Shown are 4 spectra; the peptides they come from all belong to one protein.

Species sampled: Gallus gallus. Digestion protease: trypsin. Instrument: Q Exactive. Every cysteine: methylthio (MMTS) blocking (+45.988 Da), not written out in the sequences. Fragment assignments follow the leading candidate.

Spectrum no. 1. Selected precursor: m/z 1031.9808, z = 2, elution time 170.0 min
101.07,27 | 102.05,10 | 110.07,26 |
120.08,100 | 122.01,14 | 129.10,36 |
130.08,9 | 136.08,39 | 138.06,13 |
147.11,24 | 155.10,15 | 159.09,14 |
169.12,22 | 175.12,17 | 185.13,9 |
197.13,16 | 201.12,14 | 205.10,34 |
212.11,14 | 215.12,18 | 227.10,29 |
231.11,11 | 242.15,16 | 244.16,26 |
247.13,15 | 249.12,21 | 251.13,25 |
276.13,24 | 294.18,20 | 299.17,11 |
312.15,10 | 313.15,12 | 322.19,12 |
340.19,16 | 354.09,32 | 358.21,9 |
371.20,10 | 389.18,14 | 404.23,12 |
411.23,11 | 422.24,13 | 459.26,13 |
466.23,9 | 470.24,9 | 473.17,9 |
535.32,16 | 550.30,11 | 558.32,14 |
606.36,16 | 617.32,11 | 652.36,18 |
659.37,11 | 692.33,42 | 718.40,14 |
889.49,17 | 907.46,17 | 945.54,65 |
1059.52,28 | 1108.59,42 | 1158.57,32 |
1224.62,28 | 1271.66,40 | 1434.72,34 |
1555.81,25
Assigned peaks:
147.11,y1
294.18,y2
422.24,y3
535.32,y4
606.36,y5
945.54,y8
1108.59,y9
1271.66,y10
1434.72,y11
205.10,b2
354.09,b3
129.10,y1-H2O
404.23,y3-H2O
340.19,internal-PEL
411.23,internal-PELA
101.07,imm Q
120.08,imm F
136.08,imm Y
Ranked matches:
  FGCFQYYYPELALQFK 99%

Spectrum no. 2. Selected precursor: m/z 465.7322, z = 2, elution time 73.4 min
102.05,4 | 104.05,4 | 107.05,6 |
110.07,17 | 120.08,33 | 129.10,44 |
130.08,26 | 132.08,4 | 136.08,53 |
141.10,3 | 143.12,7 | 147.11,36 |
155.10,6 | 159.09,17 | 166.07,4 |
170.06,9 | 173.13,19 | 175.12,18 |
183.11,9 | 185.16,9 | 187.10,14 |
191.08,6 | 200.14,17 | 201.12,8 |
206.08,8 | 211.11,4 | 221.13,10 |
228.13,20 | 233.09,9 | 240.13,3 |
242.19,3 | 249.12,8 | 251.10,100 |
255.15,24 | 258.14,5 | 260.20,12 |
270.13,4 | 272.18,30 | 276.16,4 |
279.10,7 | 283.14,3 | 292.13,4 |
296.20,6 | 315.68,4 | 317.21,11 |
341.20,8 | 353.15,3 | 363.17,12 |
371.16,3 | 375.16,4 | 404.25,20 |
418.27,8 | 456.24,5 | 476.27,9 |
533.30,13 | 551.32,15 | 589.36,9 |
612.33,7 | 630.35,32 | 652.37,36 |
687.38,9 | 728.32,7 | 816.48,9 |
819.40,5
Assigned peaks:
147.11,y1
260.20,y2
404.25,y4
551.32,y5
652.37,y6
279.10,b2
242.19,y2-H2O
251.10,a2
240.13,internal-SGL-H2O
258.14,internal-SGL
292.13,internal-FSG
120.08,imm F
136.08,imm Y
Ranked matches:
  DYTFSGLK 98%

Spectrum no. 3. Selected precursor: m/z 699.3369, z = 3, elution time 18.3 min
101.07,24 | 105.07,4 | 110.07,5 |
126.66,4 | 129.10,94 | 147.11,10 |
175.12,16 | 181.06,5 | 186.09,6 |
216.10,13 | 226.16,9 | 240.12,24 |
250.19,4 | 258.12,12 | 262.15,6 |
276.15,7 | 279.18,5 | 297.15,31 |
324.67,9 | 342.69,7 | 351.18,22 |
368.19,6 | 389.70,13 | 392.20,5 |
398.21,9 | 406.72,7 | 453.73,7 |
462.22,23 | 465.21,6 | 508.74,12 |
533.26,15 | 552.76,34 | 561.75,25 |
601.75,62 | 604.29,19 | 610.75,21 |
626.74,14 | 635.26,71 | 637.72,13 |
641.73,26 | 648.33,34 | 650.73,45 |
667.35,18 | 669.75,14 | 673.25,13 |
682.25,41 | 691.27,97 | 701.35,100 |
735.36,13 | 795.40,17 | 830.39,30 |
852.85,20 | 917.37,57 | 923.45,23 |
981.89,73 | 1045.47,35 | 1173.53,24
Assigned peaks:
147.11,y1
276.15,y2
462.22,y4
533.26,y5
604.29,y6
701.35,y7
351.18,y7²⁺
830.39,y8
1045.47,y10
1173.53,y12
226.16,b2
667.35,b7
795.40,b8
398.21,b8²⁺
258.12,y5-H2O²⁺
105.07,b2-NH3²⁺
279.18,b3-H2O
389.70,b8-NH3²⁺
453.73,b9-NH3²⁺
216.10,internal-GAS
101.07,imm Q
Ranked matches:
  KPAQGGQQQGASQEPAAGEEK 99%

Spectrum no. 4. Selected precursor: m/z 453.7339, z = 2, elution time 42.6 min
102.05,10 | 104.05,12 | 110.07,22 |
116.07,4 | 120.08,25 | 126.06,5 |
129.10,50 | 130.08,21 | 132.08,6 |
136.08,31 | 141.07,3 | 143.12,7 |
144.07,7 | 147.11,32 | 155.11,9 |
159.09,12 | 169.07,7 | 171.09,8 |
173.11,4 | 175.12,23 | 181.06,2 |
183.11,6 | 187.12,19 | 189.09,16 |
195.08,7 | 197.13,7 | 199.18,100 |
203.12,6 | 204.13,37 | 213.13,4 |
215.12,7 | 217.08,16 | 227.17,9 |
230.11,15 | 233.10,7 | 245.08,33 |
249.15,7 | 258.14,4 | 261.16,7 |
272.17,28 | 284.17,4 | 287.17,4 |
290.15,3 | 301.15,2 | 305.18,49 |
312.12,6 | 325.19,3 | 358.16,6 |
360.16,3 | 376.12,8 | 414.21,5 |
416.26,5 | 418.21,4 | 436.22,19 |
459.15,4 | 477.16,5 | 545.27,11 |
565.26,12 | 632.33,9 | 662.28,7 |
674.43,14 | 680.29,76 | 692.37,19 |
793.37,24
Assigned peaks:
147.11,y1
204.13,y2
305.18,y3
436.22,y4
565.26,y5
680.29,y6
793.37,y7
227.17,b2
130.08,y1-NH3
287.17,y3-H2O
418.21,y4-H2O
662.28,y6-H2O
199.18,a2
217.08,internal-DE-CO
233.10,internal-MT
245.08,internal-DE
358.16,internal-IDE
376.12,internal-DEM
477.16,internal-DEMT
104.05,imm M
Ranked matches:
  LIDEMTGK 99%

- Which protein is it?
  Protein XRP2 (RP2, Q5ZHN4).

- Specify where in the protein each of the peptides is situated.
  KPAQGGQQQGASQEPAAGEEK (10-30), DYTFSGLK (46-53), FGCFQYYYPELALQFK (152-167), LIDEMTGK (260-267).

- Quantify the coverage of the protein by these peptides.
  53 of the 357 residues, or 15%.